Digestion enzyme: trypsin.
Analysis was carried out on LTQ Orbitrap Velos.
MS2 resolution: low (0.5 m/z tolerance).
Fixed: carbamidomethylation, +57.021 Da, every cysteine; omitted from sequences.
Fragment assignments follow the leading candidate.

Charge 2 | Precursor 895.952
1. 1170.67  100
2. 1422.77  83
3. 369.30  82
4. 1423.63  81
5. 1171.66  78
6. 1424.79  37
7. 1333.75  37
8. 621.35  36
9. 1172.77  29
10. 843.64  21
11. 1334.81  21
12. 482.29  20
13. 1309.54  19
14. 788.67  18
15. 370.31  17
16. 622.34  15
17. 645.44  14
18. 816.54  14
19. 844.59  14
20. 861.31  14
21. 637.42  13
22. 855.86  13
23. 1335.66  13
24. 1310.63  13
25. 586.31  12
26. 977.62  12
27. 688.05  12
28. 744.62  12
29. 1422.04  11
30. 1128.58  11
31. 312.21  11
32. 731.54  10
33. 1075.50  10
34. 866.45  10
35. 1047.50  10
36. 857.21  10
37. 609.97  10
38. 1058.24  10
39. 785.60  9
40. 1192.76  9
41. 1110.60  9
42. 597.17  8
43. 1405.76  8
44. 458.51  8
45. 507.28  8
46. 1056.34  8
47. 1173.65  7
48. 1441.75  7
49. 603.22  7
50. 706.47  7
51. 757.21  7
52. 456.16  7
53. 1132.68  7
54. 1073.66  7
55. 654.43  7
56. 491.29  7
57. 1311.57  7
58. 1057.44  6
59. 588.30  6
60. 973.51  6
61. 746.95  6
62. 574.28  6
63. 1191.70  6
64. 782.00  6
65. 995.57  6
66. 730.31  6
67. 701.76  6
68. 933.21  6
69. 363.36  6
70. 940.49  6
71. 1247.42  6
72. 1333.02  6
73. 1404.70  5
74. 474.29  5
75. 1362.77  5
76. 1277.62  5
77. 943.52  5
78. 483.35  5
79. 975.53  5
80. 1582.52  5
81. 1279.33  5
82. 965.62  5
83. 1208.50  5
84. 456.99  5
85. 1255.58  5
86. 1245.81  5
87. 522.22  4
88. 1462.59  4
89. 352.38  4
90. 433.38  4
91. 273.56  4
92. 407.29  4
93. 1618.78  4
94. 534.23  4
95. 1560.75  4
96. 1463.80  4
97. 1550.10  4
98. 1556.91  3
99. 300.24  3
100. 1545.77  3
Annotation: 369.30 is y3+; 482.29 is y4+; 645.44 is y5+; 744.62 is y6+; 1073.66 is y9+; 1170.67 is y10+; 1333.75 is y11+; 731.54 is y12++; 621.35 is b5+; 1047.50 is b9+; 1309.54 is b11+; 1422.77 is b12+; 1556.91 is y13-H2O+; 312.21 is b3-H2O+; 1128.58 is b10-H2O+; 1404.70 is b12-H2O+; 1405.76 is b12-NH3+; 370.31 is y3+ isotope; 483.35 is y4+ isotope; 622.34 is b5+ isotope; 1171.66 is y10+ isotope; 1310.63 is b11+ isotope; 1334.81 is y11+ isotope; 1423.63 is b12+ isotope
What it could be:
* DTLQYPEEAVYLPPR - confident
Modified residues: none; Formula: C82H123N19O26; Monoisotopic mass: 1789.8887 Da; Explained intensity: 53%; Cleavages seen: 8 of 14; Residues whose order the peaks leave open: D1-L3, E7-A9, P13-R15